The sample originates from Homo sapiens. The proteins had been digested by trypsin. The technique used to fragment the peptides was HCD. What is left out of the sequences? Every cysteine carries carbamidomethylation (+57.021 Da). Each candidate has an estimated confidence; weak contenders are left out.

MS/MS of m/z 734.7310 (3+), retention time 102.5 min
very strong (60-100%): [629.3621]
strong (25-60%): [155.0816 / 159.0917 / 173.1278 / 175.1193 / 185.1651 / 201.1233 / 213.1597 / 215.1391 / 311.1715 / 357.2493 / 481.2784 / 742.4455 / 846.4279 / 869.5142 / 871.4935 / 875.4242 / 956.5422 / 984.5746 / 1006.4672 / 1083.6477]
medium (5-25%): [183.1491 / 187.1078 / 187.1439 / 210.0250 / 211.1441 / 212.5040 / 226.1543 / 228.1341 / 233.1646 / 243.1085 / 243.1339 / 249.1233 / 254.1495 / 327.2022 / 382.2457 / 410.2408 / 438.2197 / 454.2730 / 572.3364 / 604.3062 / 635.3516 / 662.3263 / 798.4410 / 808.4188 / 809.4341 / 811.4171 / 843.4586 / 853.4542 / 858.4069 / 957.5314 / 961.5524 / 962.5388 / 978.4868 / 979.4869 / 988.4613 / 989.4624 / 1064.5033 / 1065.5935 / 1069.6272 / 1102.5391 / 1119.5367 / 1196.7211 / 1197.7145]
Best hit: VTFN[Deamidated]GLNQMIVIELGTNPLK (highly likely, 85%); else VTFNGLNQ[Deamidated]MIVIELGTNPLK (less likely, 10%); else VTFNGLN[Deamidated]QMIVIELGTNPLK (less likely, 5%)
Positional isomers that this scan does not fully resolve.
Molecular formula: C99H164N24O30S
Error: -2.5 ppm
Explained intensity: 40%
Bond coverage: 10 of 19
Protein: Decorin (DCN, P07585)
Organism: Homo sapiens
Measured neutral mass: 2201.171 Da
Identified fragments (best match): 173.1278 [a2+], 201.1233 [b2+], 357.2493 [y3+], 572.3364 [y5+], 629.3621 [y6+], 742.4455 [y7+], 858.4069 [b8-NH3+], 871.4935 [y8+], 875.4242 [b8+], 984.5746 [y9+], 988.4613 [b9-H2O+], 989.4624 [b9-H2O+ isotope], 1006.4672 [b9+], 1083.6477 [y10+], 1119.5367 [b10+], 1196.7211 [y11+], 1197.7145 [y11+ isotope]